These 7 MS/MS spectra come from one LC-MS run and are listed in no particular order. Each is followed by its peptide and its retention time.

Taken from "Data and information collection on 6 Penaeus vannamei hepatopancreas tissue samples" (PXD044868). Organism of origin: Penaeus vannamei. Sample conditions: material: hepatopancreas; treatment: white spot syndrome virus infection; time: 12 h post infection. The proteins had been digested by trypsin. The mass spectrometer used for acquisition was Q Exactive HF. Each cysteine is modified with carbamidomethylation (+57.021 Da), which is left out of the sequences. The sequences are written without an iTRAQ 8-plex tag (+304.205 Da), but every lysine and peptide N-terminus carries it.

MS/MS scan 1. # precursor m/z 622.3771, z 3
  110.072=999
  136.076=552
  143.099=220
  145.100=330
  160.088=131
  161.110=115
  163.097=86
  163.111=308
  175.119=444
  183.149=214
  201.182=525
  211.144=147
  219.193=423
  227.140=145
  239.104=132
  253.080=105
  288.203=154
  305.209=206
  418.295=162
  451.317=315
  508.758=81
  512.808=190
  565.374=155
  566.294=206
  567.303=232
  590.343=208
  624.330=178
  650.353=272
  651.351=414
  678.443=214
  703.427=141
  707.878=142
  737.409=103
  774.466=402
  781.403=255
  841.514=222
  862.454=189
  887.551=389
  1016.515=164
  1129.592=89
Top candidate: IGDLALHYLNK (high, 99%)
Peaks accounted for:
  110.072=999 Imm-H
  136.076=552 Imm-Y
  143.099=220 unassigned
  145.100=330 unassigned
  160.088=131 unassigned
  161.110=115 unassigned
  163.097=86 unassigned
  163.111=308 unassigned
  175.119=444 unassigned
  183.149=214 unassigned
  201.182=525 unassigned
  211.144=147 unassigned
  219.193=423 unassigned
  227.140=145 unassigned
  239.104=132 unassigned
  253.080=105 unassigned
  288.203=154 unassigned
  305.209=206 unassigned
  418.295=162 b1
  451.317=315 y1
  508.758=81 unassigned
  512.808=190 b7 2+
  565.374=155 unassigned
  566.294=206 unassigned
  567.303=232 unassigned
  590.343=208 b3
  624.330=178 unassigned
  650.353=272 unassigned
  651.351=414 unassigned
  678.443=214 y3
  703.427=141 b4
  707.878=142 unassigned
  737.409=103 unassigned
  774.466=402 b5
  781.403=255 unassigned
  841.514=222 y4
  862.454=189 unassigned
  887.551=389 b6
  1016.515=164 unassigned
  1129.592=89 unassigned
Elution time: 50.2 minutes

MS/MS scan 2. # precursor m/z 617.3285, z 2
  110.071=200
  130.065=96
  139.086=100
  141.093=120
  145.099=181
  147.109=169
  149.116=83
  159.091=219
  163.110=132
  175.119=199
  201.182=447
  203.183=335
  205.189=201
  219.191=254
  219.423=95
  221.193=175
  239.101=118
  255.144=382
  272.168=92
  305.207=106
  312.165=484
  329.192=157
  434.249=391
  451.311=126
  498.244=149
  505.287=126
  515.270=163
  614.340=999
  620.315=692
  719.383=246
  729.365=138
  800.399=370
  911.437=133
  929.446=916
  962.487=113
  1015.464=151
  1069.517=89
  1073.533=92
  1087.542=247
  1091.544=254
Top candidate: EADVWGPR (high, 99%)
Peaks accounted for:
  110.071=200 unassigned
  130.065=96 unassigned
  139.086=100 unassigned
  141.093=120 unassigned
  145.099=181 unassigned
  147.109=169 unassigned
  149.116=83 unassigned
  159.091=219 Imm-W
  163.110=132 unassigned
  175.119=199 y1
  201.182=447 unassigned
  203.183=335 unassigned
  205.189=201 unassigned
  219.191=254 unassigned
  219.423=95 unassigned
  221.193=175 unassigned
  239.101=118 unassigned
  255.144=382 y2-NH3
  272.168=92 y2
  305.207=106 unassigned
  312.165=484 y3-NH3
  329.192=157 y3
  434.249=391 b1
  451.311=126 unassigned
  498.244=149 y4-NH3
  505.287=126 b2
  515.270=163 y4
  614.340=999 y5
  620.315=692 b3
  719.383=246 b4
  729.365=138 y6
  800.399=370 y7
  911.437=133 unassigned
  929.446=916 unassigned
  962.487=113 b6
  1015.464=151 unassigned
  1069.517=89 unassigned
  1073.533=92 unassigned
  1087.542=247 unassigned
  1091.544=254 unassigned
Elution time: 33.0 minutes

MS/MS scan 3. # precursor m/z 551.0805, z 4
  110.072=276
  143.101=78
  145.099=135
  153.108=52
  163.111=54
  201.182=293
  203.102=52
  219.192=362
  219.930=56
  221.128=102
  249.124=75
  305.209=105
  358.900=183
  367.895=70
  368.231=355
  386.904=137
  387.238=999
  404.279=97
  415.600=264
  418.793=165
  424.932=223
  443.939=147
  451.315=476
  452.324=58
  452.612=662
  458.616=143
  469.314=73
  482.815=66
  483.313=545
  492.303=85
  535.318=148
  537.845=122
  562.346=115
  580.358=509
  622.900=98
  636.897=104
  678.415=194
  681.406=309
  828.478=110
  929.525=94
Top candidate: VKEHGLTFTEK (high, 99%)
Peaks accounted for:
  110.072=276 Imm-H
  143.101=78 unassigned
  145.099=135 unassigned
  153.108=52 unassigned
  163.111=54 unassigned
  201.182=293 unassigned
  203.102=52 unassigned
  219.192=362 unassigned
  219.930=56 unassigned
  221.128=102 TF-CO internal
  249.124=75 TF internal
  305.209=105 intact tag
  358.900=183 unassigned
  367.895=70 unassigned
  368.231=355 b4 3+
  386.904=137 unassigned
  387.238=999 b5 3+
  404.279=97 b1
  415.600=264 unassigned
  418.793=165 b2 2+
  424.932=223 b6 3+
  443.939=147 unassigned
  451.315=476 y1
  452.324=58 unassigned
  452.612=662 unassigned
  458.616=143 b7 3+
  469.314=73 unassigned
  482.815=66 unassigned
  483.313=545 b3 2+
  492.303=85 unassigned
  535.318=148 unassigned
  537.845=122 unassigned
  562.346=115 y2-H2O
  580.358=509 y2
  622.900=98 unassigned
  636.897=104 b6 2+
  678.415=194 b7-H2O 2+
  681.406=309 y3
  828.478=110 y4
  929.525=94 y5
Elution time: 30.0 minutes

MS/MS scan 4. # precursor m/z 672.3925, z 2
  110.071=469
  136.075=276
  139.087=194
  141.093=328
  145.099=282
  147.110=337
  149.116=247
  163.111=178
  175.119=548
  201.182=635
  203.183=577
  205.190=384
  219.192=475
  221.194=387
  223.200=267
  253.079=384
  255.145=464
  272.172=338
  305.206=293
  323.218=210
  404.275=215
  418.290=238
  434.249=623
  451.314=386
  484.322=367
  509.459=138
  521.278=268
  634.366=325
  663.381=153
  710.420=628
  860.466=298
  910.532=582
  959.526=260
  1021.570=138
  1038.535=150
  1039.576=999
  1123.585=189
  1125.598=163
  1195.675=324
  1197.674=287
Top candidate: ESLPEVIPR (high, 99%)
Peaks accounted for:
  110.071=469 unassigned
  136.075=276 unassigned
  139.087=194 unassigned
  141.093=328 unassigned
  145.099=282 unassigned
  147.110=337 unassigned
  149.116=247 unassigned
  163.111=178 unassigned
  175.119=548 y1
  201.182=635 unassigned
  203.183=577 unassigned
  205.190=384 unassigned
  219.192=475 unassigned
  221.194=387 unassigned
  223.200=267 unassigned
  253.079=384 unassigned
  255.145=464 y2-NH3
  272.172=338 y2
  305.206=293 unassigned
  323.218=210 unassigned
  404.275=215 unassigned
  418.290=238 unassigned
  434.249=623 b1
  451.314=386 unassigned
  484.322=367 y4
  509.459=138 unassigned
  521.278=268 b2
  634.366=325 b3
  663.381=153 parent-H2O 2+
  710.420=628 y6
  860.466=298 b5
  910.532=582 y8
  959.526=260 b6
  1021.570=138 unassigned
  1038.535=150 unassigned
  1039.576=999 unassigned
  1123.585=189 unassigned
  1125.598=163 unassigned
  1195.675=324 unassigned
  1197.674=287 unassigned
Elution time: 58.2 minutes

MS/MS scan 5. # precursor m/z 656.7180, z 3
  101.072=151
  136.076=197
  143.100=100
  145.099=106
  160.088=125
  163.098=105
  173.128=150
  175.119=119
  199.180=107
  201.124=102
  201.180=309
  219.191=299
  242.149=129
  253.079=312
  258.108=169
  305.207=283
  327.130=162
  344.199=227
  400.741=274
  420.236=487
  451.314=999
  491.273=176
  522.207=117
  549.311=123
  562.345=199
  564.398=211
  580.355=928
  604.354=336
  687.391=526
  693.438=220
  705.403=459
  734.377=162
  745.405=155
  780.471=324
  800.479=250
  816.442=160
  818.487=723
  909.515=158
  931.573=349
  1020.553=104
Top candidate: DALTLIQESIEK (high, 99%)
Peaks accounted for:
  101.072=151 Imm-Q
  136.076=197 unassigned
  143.100=100 unassigned
  145.099=106 unassigned
  160.088=125 unassigned
  163.098=105 unassigned
  173.128=150 SI-CO internal
  175.119=119 unassigned
  199.180=107 unassigned
  201.124=102 SI internal
  201.180=309 unassigned
  219.191=299 unassigned
  242.149=129 IQ internal
  253.079=312 unassigned
  258.108=169 QE internal
  305.207=283 unassigned
  327.130=162 unassigned
  344.199=227 unassigned
  400.741=274 unassigned
  420.236=487 b1
  451.314=999 y1
  491.273=176 b2
  522.207=117 unassigned
  549.311=123 unassigned
  562.345=199 y2-H2O
  564.398=211 unassigned
  580.355=928 y2
  604.354=336 b3
  687.391=526 b4-H2O
  693.438=220 y3
  705.403=459 b4
  734.377=162 unassigned
  745.405=155 unassigned
  780.471=324 y4
  800.479=250 b5-H2O
  816.442=160 unassigned
  818.487=723 b5
  909.515=158 y5
  931.573=349 b6
  1020.553=104 unassigned
Elution time: 53.1 minutes

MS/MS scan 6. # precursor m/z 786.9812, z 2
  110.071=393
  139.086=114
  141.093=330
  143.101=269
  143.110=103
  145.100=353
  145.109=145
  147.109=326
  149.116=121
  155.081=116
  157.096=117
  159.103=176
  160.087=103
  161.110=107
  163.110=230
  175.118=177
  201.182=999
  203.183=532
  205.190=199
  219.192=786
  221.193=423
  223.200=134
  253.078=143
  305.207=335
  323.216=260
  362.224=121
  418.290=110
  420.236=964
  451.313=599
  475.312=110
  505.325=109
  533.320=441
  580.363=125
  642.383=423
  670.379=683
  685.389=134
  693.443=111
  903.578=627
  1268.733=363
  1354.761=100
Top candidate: DLHPLLEK (high, 99%)
Peaks accounted for:
  110.071=393 Imm-H
  139.086=114 unassigned
  141.093=330 unassigned
  143.101=269 unassigned
  143.110=103 unassigned
  145.100=353 unassigned
  145.109=145 unassigned
  147.109=326 unassigned
  149.116=121 unassigned
  155.081=116 unassigned
  157.096=117 unassigned
  159.103=176 unassigned
  160.087=103 unassigned
  161.110=107 unassigned
  163.110=230 unassigned
  175.118=177 unassigned
  201.182=999 unassigned
  203.183=532 unassigned
  205.190=199 unassigned
  219.192=786 unassigned
  221.193=423 unassigned
  223.200=134 unassigned
  253.078=143 unassigned
  305.207=335 unassigned
  323.216=260 unassigned
  362.224=121 unassigned
  418.290=110 unassigned
  420.236=964 b1
  451.313=599 y1
  475.312=110 unassigned
  505.325=109 a2
  533.320=441 b2
  580.363=125 y2
  642.383=423 a3
  670.379=683 b3
  685.389=134 unassigned
  693.443=111 y3
  903.578=627 y5
  1268.733=363 unassigned
  1354.761=100 unassigned
Elution time: 34.5 minutes

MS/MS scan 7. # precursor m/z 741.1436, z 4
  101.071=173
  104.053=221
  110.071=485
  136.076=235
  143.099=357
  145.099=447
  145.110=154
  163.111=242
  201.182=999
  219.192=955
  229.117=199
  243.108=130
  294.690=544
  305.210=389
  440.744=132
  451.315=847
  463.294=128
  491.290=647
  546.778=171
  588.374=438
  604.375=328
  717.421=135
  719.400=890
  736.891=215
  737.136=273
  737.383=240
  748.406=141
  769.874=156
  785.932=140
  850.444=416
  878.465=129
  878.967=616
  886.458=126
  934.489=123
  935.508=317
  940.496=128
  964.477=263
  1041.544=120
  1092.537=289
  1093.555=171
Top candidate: WLDMNQLGEKEEYEHK (high, 99%)
Peaks accounted for:
  101.071=173 Imm-Q
  104.053=221 Imm-M
  110.071=485 Imm-H
  136.076=235 Imm-Y
  143.099=357 unassigned
  145.099=447 unassigned
  145.110=154 unassigned
  163.111=242 unassigned
  201.182=999 unassigned
  219.192=955 unassigned
  229.117=199 LD internal
  243.108=130 NQ internal
  294.690=544 y2 2+
  305.210=389 intact tag
  440.744=132 y4 2+
  451.315=847 y1
  463.294=128 a1
  491.290=647 b1
  546.778=171 unassigned
  588.374=438 y2
  604.375=328 b2
  717.421=135 y3
  719.400=890 b3
  736.891=215 parent-NH3 4+
  737.136=273 parent-NH3 4+ 13C
  737.383=240 parent-NH3 4+ 13C2
  748.406=141 unassigned
  769.874=156 unassigned
  785.932=140 y7 2+
  850.444=416 b4
  878.465=129 unassigned
  878.967=616 y9 2+
  886.458=126 unassigned
  934.489=123 unassigned
  935.508=317 y10 2+
  940.496=128 unassigned
  964.477=263 b5
  1041.544=120 b12 2+
  1092.537=289 b6
  1093.555=171 unassigned
Elution time: 41.8 minutes